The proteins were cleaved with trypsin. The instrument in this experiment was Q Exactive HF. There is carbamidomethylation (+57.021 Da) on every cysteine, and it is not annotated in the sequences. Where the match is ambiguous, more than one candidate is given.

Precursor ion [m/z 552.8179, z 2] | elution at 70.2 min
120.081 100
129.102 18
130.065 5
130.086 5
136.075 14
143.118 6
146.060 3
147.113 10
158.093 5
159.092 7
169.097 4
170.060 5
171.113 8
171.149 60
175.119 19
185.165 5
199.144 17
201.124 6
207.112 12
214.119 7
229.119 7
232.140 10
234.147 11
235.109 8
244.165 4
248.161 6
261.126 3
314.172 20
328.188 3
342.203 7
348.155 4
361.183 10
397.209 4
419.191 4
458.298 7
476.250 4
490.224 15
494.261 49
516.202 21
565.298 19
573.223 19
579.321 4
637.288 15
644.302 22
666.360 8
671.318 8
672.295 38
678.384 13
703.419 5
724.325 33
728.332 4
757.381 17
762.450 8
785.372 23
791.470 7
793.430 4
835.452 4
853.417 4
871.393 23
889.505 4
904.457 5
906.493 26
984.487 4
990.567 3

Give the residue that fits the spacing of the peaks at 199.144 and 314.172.
The two peaks differ by 115.028; this matches aspartate (D), residue mass 115.027.

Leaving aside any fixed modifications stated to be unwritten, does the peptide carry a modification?
No, there is none to report.

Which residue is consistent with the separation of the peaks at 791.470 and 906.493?
gap=115.023; residue=aspartate (D); residue mass=115.027

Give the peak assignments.
147.113: y1 +K
234.147: y2 +S
397.209: y3 +Y
494.261: y4 +P
565.298: y5 +A
678.384: y6 +L
791.470: y7 +L
906.493: y8 +D
199.144: b2 +VV
314.172: b3 +D
129.102: y1-18
130.086: y1-17
476.250: y4-18
171.149: a2
328.188: VDL internal
342.203: DLL internal
348.155: PYS internal
419.191: APYS internal
136.075: imm(Y)

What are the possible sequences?
1. VVDLLAPYSK: 0.99

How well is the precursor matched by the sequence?
-1.3 ppm, based on a calculated m/z of 552.8186.

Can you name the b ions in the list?
b2 and b3.

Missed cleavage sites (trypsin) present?
The peptide contains none.